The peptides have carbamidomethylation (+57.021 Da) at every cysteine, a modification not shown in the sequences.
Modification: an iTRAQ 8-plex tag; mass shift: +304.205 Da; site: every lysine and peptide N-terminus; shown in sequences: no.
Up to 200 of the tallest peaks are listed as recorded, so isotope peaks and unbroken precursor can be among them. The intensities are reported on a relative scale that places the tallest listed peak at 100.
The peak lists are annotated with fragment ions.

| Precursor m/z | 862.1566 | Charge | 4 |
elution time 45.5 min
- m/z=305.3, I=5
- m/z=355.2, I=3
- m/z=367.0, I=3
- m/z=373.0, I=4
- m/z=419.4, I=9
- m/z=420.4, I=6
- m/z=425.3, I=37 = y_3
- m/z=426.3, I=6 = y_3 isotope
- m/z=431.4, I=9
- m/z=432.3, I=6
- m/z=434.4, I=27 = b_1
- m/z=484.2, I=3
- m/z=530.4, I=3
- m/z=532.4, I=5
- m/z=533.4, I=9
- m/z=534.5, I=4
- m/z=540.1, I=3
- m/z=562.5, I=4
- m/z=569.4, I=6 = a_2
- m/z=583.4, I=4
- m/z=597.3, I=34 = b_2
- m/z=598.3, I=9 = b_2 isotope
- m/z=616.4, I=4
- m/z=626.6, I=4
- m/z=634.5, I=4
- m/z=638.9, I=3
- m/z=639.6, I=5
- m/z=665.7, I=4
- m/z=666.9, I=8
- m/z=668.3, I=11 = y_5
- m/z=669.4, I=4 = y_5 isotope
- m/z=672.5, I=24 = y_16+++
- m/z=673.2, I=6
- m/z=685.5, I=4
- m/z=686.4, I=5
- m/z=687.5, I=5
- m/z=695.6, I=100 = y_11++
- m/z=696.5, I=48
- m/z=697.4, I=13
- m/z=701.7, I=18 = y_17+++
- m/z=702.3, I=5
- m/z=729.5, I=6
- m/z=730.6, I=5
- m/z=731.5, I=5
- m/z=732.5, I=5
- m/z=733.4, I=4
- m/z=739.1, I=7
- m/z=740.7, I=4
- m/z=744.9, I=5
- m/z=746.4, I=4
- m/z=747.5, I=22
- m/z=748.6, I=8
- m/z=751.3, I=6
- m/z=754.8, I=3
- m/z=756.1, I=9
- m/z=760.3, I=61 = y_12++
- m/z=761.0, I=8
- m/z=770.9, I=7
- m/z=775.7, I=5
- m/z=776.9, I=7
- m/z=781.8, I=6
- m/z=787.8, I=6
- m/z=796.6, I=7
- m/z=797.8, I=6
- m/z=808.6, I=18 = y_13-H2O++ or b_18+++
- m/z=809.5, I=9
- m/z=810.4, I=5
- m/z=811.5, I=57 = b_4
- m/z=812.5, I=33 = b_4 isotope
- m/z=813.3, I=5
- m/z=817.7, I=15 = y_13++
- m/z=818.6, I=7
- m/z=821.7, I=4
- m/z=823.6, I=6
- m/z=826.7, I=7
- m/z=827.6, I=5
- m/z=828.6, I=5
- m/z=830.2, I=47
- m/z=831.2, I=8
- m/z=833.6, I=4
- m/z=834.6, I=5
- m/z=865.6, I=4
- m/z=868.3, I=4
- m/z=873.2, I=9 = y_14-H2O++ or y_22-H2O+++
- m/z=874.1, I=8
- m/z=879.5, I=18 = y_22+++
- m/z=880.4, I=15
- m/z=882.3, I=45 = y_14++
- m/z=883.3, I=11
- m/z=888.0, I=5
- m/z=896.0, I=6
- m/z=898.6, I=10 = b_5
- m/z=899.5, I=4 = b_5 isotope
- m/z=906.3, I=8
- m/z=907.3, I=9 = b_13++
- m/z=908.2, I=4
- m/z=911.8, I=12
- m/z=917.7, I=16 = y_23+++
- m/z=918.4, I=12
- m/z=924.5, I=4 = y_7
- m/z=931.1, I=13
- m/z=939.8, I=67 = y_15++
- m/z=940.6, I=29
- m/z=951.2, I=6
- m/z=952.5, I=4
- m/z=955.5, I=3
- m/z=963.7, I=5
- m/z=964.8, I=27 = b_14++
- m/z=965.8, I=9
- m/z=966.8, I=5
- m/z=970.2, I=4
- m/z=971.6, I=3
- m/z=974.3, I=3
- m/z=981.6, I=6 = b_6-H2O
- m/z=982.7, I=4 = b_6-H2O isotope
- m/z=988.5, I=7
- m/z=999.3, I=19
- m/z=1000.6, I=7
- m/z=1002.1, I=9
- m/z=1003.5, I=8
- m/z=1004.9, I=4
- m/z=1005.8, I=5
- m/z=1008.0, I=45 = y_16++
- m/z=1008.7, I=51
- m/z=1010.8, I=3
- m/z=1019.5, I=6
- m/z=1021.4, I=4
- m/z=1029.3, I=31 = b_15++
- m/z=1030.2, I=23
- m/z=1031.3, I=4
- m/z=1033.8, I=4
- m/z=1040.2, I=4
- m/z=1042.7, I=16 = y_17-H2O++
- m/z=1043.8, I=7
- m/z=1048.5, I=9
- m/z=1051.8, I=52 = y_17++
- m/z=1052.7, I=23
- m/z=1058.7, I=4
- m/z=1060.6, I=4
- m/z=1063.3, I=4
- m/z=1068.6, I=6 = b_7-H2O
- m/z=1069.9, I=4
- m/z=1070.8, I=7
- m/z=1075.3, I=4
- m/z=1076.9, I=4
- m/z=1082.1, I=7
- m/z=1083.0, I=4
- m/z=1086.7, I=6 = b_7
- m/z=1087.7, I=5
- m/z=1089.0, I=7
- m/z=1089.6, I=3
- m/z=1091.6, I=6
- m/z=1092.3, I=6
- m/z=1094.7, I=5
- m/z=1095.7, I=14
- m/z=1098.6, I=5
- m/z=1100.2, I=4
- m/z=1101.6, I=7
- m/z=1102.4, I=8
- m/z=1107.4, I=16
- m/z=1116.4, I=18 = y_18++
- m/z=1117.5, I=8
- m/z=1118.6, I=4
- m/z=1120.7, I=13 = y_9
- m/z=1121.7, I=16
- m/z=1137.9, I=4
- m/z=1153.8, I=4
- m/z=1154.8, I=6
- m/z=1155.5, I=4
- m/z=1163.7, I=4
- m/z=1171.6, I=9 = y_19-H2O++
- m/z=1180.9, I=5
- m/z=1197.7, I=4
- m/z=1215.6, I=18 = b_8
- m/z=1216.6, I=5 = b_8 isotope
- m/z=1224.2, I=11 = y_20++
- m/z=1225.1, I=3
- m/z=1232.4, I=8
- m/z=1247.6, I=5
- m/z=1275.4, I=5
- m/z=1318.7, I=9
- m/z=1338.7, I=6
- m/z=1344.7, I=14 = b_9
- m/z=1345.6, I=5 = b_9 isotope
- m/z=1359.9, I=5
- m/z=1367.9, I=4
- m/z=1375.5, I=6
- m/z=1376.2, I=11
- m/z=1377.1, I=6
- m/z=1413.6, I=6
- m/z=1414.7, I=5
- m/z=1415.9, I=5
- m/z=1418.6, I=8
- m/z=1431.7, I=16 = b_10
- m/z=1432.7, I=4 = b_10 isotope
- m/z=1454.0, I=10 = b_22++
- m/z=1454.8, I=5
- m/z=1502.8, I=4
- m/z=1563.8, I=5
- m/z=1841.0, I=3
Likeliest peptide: EYVN[Deamidated]STSEESHDEDEIRPVQQQDLHR
Estimated confidence: fairly high
Competing matches: n/a
Mods: deamidation on N4 | Molecular formula: C136[13C]7H221N42[15N]O56 | Precursor mass error: +0.0 ppm | Share of listed intensity explained: 46% | Cleavages seen: 20 of 25 | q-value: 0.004 | Protein: Outer mitochondrial transmembrane helix translocase (Atad1, Q505J9) | Position in protein: 313-338 | Observed mass: 3444.597 Da

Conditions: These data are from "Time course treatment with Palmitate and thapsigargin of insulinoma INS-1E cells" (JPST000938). The sample was prepared from Rattus rattus. Sample details: material: INS-1E insulinoma cells; strain: INS-1E. Protease for the digest: trypsin. Instrument: LTQ Orbitrap Velos (fragmentation by CID). Fragment tolerance: 0.5 m/z.